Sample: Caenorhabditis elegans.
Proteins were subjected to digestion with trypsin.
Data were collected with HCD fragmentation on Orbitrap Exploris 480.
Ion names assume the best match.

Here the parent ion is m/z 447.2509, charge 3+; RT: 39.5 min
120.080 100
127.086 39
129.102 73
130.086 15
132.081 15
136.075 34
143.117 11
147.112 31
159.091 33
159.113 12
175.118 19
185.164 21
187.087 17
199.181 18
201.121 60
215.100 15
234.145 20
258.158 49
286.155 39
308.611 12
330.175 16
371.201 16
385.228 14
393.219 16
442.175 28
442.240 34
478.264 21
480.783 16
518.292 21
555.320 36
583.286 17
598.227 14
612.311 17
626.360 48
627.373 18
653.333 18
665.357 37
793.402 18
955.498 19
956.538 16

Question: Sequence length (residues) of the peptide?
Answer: Number of residues: 12.

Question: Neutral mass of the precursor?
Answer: 1338.731 Da, found by subtracting 1.00728 from the m/z and multiplying the difference by 3.

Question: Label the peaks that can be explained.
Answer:
y1 +K	147.112
y2 +S	234.145
y3 +H	371.201
y4 +A	442.240
y5 +I	555.320
y6 +A	626.360
y9²⁺ +DTL	478.264
b2 +VW	286.155
y1-H2O	129.102
y1-NH3	130.086
b5-H2O	583.286
a2	258.158
imm W	159.091

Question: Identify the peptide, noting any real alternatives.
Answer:
- VWVDTLAIAHSK (confidence 0.99)

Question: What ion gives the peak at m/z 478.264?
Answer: The ion observed at m/z 478.264 is y9²⁺. It represents the last 9 residues (DTLAIAHSK), charge 2+.

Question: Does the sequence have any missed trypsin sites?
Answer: There are none.